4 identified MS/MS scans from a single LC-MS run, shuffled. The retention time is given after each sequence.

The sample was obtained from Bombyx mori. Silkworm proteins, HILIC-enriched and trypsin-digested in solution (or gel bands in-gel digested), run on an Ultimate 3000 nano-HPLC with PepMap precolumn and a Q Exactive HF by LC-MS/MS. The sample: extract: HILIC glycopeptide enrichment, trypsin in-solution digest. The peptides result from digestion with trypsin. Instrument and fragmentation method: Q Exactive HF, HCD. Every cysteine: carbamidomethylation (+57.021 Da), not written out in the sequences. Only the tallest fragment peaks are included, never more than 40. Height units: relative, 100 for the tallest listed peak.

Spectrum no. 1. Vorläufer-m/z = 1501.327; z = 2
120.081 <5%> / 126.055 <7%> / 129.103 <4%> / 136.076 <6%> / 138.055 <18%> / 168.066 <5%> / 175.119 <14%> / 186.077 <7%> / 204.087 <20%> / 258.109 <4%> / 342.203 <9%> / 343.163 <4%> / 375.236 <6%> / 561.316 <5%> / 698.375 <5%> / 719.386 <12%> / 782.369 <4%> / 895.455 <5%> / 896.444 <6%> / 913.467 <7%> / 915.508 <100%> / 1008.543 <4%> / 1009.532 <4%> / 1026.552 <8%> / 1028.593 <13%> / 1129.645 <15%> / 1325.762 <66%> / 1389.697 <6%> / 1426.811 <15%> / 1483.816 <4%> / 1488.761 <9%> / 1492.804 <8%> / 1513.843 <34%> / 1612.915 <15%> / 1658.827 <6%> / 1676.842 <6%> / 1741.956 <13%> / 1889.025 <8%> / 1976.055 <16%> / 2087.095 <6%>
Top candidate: LIDVQENTLSFEVSTPVTLPVGTWSLR
Assignment confidence: 99%
Labelled peaks: 175.119 -> y1; 375.236 -> y3; 561.316 -> y4; 719.386 -> y6; 915.508 -> y8; 1028.593 -> y9; 1129.645 -> y10; 1325.762 -> y12; 1426.811 -> y13; 1513.843 -> y14; 1612.915 -> y15; 1741.956 -> y16; 1889.025 -> y17; 1976.055 -> y18; 342.203 -> b3; 698.375 -> b6; 913.467 -> b8; 1026.552 -> b9; 1389.697 -> b12; 1488.761 -> b13; 1676.842 -> b15; 2087.095 -> b19; 895.455 -> b8-H2O; 896.444 -> b8-NH3; 1008.543 -> b9-H2O; 1009.532 -> b9-NH3; 1658.827 -> b15-H2O; 258.109 -> QE internal; 343.163 -> DVQ internal; 120.081 -> imm. F
Elution time: 203.8 minutes

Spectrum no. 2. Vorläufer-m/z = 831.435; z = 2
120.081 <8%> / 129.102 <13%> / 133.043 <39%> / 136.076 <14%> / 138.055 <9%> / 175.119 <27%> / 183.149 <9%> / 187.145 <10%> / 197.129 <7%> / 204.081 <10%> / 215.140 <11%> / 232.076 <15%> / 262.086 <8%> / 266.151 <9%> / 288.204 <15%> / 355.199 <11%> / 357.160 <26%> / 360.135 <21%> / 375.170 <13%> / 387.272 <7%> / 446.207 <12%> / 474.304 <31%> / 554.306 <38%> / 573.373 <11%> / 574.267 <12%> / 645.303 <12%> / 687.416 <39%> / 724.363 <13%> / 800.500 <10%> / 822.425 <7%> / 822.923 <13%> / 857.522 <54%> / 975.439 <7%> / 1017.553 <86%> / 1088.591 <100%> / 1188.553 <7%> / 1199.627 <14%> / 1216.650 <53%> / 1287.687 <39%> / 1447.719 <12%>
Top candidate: LTCAQACGINVSVLR
Assignment confidence: 99%
Labelled peaks: 175.119 -> y1; 288.204 -> y2; 387.272 -> y3; 474.304 -> y4; 573.373 -> y5; 687.416 -> y6; 800.500 -> y7; 857.522 -> y8; 1017.553 -> y9; 1088.591 -> y10; 1216.650 -> y11; 1287.687 -> y12; 1447.719 -> y13; 724.363 -> y13++; 215.140 -> b2; 375.170 -> b3; 446.207 -> b4; 574.267 -> b5; 645.303 -> b6; 975.439 -> b9; 1188.553 -> b11; 1199.627 -> y11-NH3; 197.129 -> b2-H2O; 357.160 -> b3-H2O; 187.145 -> a2; 822.425 -> precursor-H2O++; 822.923 -> precursor-NH3++; 204.081 -> CA-CO internal; 232.076 -> CA internal; 262.086 -> TC internal; 360.135 -> CAQ internal; 133.043 -> imm. C(cam)
Elution time: 115.0 minutes

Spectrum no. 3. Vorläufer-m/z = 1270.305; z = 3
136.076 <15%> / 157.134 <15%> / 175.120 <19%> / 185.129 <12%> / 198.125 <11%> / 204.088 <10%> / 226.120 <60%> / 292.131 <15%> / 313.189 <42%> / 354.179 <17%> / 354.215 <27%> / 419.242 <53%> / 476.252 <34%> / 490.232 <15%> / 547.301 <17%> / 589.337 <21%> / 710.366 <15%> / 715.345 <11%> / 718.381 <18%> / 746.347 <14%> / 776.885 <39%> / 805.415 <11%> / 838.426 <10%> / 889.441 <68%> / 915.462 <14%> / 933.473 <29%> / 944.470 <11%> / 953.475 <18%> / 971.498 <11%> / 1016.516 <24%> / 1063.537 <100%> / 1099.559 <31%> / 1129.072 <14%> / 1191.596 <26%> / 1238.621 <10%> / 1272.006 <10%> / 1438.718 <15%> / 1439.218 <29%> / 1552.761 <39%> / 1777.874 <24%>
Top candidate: ALQYIESQPQKPQQTYQPQPTYQPQQYQPFR
Assignment confidence: 99%
Labelled peaks: 175.120 -> y1; 419.242 -> y3; 547.301 -> y4; 710.366 -> y5; 838.426 -> y6; 1063.537 -> y8; 1191.596 -> y9; 1552.761 -> y12; 776.885 -> y12++; 1777.874 -> y14; 889.441 -> y14++; 953.475 -> y15++; 1438.718 -> y23++; 185.129 -> b2; 313.189 -> b3; 476.252 -> b4; 589.337 -> b5; 718.381 -> b6; 805.415 -> b7; 933.473 -> b8; 1016.516 -> b17++; 1129.072 -> b19++; 944.470 -> y15-H2O++; 915.462 -> b8-H2O; 157.134 -> a2; 198.125 -> QP-CO internal; 226.120 -> QP internal; 292.131 -> QY internal; 354.179 -> QPQ internal; 354.215 -> PQK internal; 490.232 -> TYQP internal; 715.345 -> PQPTYQ internal; 746.347 -> PQQTYQ internal; 136.076 -> imm. Y; 1439.218 -> y23++ iso1
Elution time: 112.7 minutes

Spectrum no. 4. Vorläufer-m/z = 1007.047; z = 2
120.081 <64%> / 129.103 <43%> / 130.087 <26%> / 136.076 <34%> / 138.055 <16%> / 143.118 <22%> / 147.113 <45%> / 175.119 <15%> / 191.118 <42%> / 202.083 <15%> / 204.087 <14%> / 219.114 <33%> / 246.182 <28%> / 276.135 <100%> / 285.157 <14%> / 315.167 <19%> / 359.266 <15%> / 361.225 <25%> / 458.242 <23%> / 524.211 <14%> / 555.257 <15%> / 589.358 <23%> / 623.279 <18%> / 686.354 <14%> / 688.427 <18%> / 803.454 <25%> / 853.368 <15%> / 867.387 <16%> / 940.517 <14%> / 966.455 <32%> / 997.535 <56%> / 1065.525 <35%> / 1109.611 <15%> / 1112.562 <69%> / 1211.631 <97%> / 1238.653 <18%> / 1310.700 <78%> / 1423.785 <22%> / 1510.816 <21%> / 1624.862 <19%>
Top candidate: AFGLNSLVVDGHDVTELVK
Assignment confidence: 99%
Labelled peaks: 147.113 -> y1; 246.182 -> y2; 359.266 -> y3; 589.358 -> y5; 688.427 -> y6; 803.454 -> y7; 940.517 -> y8; 997.535 -> y9; 1112.562 -> y10; 1211.631 -> y11; 1310.700 -> y12; 1423.785 -> y13; 1510.816 -> y14; 1624.862 -> y15; 219.114 -> b2; 276.135 -> b3; 129.103 -> y1-H2O; 130.087 -> y1-NH3; 686.354 -> b7-NH3; 191.118 -> a2; 202.083 -> NS internal; 285.157 -> GLN internal; 315.167 -> LNS internal; 120.081 -> imm. F
Elution time: 169.6 minutes